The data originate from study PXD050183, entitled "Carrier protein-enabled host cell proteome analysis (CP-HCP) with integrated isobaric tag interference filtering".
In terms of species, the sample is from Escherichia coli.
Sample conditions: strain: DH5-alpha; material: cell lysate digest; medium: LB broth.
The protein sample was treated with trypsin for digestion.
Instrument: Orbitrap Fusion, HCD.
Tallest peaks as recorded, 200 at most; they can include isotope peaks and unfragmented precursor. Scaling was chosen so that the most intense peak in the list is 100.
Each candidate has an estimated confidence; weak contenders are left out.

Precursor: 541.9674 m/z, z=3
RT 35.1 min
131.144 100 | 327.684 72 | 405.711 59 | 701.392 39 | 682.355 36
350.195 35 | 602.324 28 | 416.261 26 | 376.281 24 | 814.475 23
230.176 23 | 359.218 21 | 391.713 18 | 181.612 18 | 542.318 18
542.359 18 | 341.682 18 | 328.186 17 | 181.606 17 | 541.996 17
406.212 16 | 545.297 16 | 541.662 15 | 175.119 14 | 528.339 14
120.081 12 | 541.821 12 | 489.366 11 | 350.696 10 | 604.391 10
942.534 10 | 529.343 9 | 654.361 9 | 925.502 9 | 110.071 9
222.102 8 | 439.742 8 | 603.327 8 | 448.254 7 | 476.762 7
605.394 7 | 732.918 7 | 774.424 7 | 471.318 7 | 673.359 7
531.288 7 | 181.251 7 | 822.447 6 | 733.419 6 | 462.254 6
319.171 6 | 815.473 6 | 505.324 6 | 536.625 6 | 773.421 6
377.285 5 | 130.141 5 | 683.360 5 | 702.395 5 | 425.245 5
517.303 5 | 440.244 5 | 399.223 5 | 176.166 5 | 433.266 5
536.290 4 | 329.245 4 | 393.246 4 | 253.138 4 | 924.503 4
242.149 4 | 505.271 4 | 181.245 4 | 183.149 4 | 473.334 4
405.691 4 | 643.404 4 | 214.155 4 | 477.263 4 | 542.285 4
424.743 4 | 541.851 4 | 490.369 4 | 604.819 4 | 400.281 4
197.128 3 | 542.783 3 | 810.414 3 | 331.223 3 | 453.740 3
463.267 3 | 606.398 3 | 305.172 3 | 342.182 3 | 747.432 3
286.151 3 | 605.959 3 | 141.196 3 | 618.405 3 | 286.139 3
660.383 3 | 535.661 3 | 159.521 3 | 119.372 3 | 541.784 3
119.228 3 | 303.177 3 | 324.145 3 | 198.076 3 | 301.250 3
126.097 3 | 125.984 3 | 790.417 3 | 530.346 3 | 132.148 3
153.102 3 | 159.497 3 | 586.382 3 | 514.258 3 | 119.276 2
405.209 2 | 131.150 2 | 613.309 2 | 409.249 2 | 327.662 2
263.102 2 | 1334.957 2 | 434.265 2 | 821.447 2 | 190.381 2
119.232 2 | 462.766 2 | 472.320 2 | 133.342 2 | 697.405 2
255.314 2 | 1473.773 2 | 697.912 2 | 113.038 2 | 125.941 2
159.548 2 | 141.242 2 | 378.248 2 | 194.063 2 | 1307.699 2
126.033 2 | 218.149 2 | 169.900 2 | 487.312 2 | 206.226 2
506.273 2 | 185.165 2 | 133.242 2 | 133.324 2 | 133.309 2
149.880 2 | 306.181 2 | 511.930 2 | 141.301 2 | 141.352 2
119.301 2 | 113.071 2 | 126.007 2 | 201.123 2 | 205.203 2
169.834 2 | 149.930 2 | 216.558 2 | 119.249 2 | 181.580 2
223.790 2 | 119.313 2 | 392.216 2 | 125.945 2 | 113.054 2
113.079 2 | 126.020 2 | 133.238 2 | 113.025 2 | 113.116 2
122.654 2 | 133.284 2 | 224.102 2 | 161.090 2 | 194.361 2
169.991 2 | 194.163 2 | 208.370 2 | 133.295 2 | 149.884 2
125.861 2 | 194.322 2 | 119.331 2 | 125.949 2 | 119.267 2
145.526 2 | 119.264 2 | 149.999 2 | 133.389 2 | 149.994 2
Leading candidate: [TMT6plex]-EWHQLVADLQR
Estimated confidence: firm
Close rivals: none
Mass error: +4.4 ppm; Explained intensity: 41%; Backbone bonds with an ion: 10 of 10; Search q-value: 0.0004; Residues whose order the peaks leave open: none
Interpreted peaks: 110.071 [imm(H)], 130.141 [tag reporter], 131.144 [tag reporter], 131.150 [tag reporter], 132.148 [tag reporter isotope], 175.119 [y1+], 214.155 [internal-QL-CO], 242.149 [internal-QL], 286.139 [internal-VAD], 286.151 [y2-NH3+], 303.177 [y2+], 324.145 [internal-WH], 331.223 [a1+], 341.682 [b3++], 342.182 [b3++ isotope], 359.218 [b1+], 399.223 [y7-NH3++], 405.711 [b4++], 406.212 [b4++ isotope], 416.261 [y3+], 453.740 [b5-NH3++], 462.254 [b5++], 462.766 [y8-H2O++], 463.267 [y8-NH3++], 514.258 [y4-NH3+], 517.303 [a2+], 531.288 [y4+], 536.290 [p-NH3+++], 536.625 [p-NH3+++ isotope], 545.297 [b2+], 602.324 [y5+], 603.327 [y5+ isotope], 604.819 [b8++], 654.361 [a3+], 682.355 [b3+], 683.360 [b3+ isotope], 701.392 [y6+], 702.395 [y6+ isotope], 810.414 [b4+], 814.475 [y7+], 815.473 [y7+ isotope], 925.502 [y8-NH3+], 942.534 [y8+]